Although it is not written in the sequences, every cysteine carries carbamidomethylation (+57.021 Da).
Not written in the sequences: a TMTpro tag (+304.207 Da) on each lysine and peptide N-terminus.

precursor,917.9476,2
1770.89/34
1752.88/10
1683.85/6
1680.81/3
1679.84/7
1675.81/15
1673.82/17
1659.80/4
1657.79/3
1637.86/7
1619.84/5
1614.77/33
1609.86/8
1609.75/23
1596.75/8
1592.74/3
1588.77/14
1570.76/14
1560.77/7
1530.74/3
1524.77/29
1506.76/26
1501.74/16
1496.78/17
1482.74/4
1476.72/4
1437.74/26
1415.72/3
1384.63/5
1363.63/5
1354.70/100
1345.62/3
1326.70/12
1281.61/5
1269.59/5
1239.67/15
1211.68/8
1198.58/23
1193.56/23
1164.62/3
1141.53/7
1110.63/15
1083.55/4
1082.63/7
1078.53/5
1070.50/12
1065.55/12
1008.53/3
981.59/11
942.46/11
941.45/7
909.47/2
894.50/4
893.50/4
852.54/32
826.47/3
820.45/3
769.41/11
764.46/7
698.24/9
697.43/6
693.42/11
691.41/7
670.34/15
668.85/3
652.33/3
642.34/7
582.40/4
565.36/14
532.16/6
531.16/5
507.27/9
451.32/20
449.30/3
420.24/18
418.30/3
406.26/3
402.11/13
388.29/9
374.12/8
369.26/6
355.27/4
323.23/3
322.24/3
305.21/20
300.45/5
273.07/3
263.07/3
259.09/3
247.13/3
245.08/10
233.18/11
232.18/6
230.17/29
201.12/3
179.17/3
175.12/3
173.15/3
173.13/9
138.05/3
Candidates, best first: {"KDEEEDM(+15.99)SLD": 0.99}
PTMs: oxidation on M7
Chemical formula: C63[13C]14H125N13[15N]4O31S
Precursor error: +0.4 ppm
Backbone bonds with an ion: 7 of 9
Observed mass: 1833.881 Da
Peaks accounted for: 247.13: y(2), 305.21: tag ion, 374.12: internal DEE, 668.85: b(6)-H2O^2, 852.54: b(2), 981.59: b(3), 1082.63: a(4), 1110.63: b(4), 1211.68: a(5), 1239.67: b(5), 1326.70: a(6), 1354.70: b(6), 1437.74: b(7)-CH4SO, 1501.74: b(7), 1524.77: b(8)-CH4SO, 1560.77: a(8), 1570.76: b(8)-H2O, 1588.77: b(8), 1637.86: b(9)-CH4SO, 1683.85: b(9)-H2O

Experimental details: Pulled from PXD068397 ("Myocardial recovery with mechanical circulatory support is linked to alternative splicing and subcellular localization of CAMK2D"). The sample is from Homo sapiens. For digestion, trypsin was used. Recorded on Q Exactive HF-X. Where isotope peaks gave a fragment's charge, it was converted to its singly charged m/z.